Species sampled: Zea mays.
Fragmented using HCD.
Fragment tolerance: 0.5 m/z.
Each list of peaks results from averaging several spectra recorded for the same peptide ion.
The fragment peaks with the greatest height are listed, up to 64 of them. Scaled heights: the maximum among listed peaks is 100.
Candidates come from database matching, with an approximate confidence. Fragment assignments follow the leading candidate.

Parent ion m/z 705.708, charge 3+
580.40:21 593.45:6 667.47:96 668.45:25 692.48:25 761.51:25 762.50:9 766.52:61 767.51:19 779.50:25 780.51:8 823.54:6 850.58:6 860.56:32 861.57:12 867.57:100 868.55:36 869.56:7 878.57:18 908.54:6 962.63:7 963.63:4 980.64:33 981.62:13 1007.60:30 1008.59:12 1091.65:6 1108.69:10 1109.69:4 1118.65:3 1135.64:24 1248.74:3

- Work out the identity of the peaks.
  y4 at 580.40, y5 at 667.47, y5 isotope at 668.45, b6 at 692.48, b7-H2O at 761.51, y6 at 766.52, y6 isotope at 767.51, b7 at 779.50, b7 isotope at 780.51, b8-H2O at 860.56, y7 at 867.57, y7 isotope at 868.55, b8 at 878.57, y8 at 980.64, y8 isotope at 981.62, b9 at 1007.60, y9-NH3 at 1091.65, y9 at 1108.69, y9 isotope at 1109.69, b10-NH3 at 1118.65, b10 at 1135.64, b11 at 1248.74

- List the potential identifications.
  1. VNVHELSVEQLTVSEYLR - 0.99